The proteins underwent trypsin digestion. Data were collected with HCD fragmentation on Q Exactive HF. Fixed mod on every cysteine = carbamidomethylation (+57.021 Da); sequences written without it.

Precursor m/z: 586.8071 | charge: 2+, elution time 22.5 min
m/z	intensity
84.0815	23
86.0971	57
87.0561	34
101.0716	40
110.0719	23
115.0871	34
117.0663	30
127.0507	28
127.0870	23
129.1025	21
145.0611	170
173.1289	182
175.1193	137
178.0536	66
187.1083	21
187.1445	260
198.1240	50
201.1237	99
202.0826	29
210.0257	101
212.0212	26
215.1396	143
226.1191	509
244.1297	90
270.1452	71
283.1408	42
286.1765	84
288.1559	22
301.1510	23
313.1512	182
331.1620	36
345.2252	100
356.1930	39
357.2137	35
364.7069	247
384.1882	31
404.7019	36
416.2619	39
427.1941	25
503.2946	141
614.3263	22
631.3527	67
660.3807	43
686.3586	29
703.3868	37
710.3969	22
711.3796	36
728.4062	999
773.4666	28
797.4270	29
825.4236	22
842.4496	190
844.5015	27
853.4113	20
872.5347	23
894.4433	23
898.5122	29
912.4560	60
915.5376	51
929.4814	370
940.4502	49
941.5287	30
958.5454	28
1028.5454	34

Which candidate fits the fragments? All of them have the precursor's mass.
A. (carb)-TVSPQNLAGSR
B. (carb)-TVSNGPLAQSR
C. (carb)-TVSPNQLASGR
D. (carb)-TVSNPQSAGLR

Choice D, (carb)-TVSNPQSAGLR.

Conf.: high, 90%
Fragment assignments: 86.0971 -> imm L/I; 87.0561 -> imm N; 101.0716 -> imm Q; 117.0663 -> a1; 145.0611 -> b1; 175.1193 -> y1; 187.1083 -> int. VS; 202.0826 -> int. SN; 226.1191 -> b2-18; 244.1297 -> b2; 283.1408 -> int. VSN-18; 301.1510 -> int. VSN; 313.1512 -> b3-18; 331.1620 -> b3; 345.2252 -> y3; 356.1930 -> y7-17^2+; 364.7069 -> y7^2+; 384.1882 -> int. PQSA; 416.2619 -> y4; 427.1941 -> b4-18; 503.2946 -> y5; 614.3263 -> y6-17; 631.3527 -> y6; 710.3969 -> y7-18; 711.3796 -> y7-17; 728.4062 -> y7; 825.4236 -> y8-17; 842.4496 -> y8; 912.4560 -> y9-17; 929.4814 -> y9; 1028.5454 -> y10